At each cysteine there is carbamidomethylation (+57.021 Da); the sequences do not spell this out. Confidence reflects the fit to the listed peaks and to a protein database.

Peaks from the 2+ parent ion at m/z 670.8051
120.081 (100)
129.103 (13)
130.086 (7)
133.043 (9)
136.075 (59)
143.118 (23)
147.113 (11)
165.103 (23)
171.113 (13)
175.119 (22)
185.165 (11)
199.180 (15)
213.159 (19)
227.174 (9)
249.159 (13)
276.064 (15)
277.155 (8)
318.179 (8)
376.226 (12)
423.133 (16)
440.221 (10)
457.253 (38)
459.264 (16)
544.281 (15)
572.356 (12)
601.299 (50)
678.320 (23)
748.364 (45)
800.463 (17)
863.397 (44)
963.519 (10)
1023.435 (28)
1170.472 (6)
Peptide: GLFCDFGSPANR
Estimated confidence: 0.99
Modifications: only the fixed ones
Theoretical neutral mass: 1339.5979 Da
Error: -1.7 ppm
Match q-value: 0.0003
Neutral mass: 1339.596 Da
Residues whose order the peaks leave open: G1-L2, P9-N11
Marked peaks: 120.081 imm(F); 133.043 imm(C(cam)); 143.118 a_2; 171.113 b_2; 175.119 y_1; 276.064 internal-CD; 318.179 b_3; 423.133 internal-FCD; 440.221 y_4-NH3; 457.253 y_4; 544.281 y_5; 601.299 y_6; 748.364 y_7; 863.397 y_8; 1023.435 y_9

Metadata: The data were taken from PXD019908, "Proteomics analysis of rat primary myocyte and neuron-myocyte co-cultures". The sample is from Rattus norvegicus. Conditions of this sample: material: neonatal cardiomyocyte and sympathetic neuron co-culture cells; treatment: co-culture with sympathetic stellate neurons. Protein cleavage by trypsin. MS/MS acquired on Q Exactive.